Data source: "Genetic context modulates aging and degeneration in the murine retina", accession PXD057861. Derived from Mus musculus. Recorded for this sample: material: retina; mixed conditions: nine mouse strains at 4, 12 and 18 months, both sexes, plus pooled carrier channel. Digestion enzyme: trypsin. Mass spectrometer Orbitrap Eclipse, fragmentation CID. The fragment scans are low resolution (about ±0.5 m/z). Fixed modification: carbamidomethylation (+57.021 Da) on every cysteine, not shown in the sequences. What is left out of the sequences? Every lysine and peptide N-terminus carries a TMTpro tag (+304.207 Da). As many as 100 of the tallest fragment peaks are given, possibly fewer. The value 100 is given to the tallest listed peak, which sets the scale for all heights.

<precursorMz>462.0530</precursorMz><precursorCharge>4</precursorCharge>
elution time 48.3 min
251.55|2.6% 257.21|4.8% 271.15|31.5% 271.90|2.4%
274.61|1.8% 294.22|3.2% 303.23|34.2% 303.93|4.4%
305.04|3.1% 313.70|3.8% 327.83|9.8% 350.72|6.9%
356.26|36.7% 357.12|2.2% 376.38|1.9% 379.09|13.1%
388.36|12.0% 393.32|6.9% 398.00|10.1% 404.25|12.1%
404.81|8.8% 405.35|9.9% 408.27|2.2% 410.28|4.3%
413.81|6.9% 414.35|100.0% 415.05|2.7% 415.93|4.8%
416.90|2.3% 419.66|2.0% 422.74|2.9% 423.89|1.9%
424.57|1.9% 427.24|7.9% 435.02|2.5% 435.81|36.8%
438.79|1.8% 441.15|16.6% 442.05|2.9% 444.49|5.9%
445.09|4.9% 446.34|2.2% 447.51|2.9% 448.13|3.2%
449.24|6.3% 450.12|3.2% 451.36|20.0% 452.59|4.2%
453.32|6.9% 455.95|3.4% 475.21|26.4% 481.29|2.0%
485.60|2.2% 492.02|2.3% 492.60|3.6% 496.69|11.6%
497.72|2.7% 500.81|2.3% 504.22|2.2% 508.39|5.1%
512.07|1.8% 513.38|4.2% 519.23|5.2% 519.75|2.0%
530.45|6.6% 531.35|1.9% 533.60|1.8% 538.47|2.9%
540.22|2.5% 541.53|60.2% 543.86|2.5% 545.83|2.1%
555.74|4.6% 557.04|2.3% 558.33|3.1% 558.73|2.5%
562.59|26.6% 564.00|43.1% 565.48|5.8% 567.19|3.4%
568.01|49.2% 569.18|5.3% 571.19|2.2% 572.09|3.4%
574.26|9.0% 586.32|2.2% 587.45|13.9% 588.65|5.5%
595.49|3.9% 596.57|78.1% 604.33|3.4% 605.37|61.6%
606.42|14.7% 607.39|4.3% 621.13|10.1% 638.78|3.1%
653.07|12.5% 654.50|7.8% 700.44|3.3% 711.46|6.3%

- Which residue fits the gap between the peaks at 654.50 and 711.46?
  Peak-to-peak difference 56.96; matches glycine (G), residue mass 57.02.

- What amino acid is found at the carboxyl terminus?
  It is lysine (K).

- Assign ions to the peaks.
  451.36 → y1 +K
508.39 → y2 +G
605.37 → y3 +P
303.23 → y3++
568.01 → y5++ +PK
379.09 → y5+++
596.57 → y6++ +G
398.00 → y6+++
653.07 → y7++ +I
435.81 → y7+++
404.25 → b1 +V
541.53 → b2 +H
271.15 → b2++
654.50 → b3 +I
327.83 → b3++
711.46 → b4 +G
356.26 → b4++
404.81 → b5++ +P
621.13 → b6++ +K
414.35 → b6+++
587.45 → y3-H2O or y6-H2O++
606.42 → y3 13C

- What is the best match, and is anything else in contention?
  VHIGPKPGK
Probability: 99%
Alternative assignments: none

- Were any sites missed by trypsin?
  Zero.

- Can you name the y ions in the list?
  y1, y2, y3, y5, y6 and y7.

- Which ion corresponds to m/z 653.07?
  Identity of m/z 653.07: y7++ - the last 7 residues (IGPKPGK), charge 2+.

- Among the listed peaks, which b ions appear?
  b1, b2, b3, b4, b5 and b6.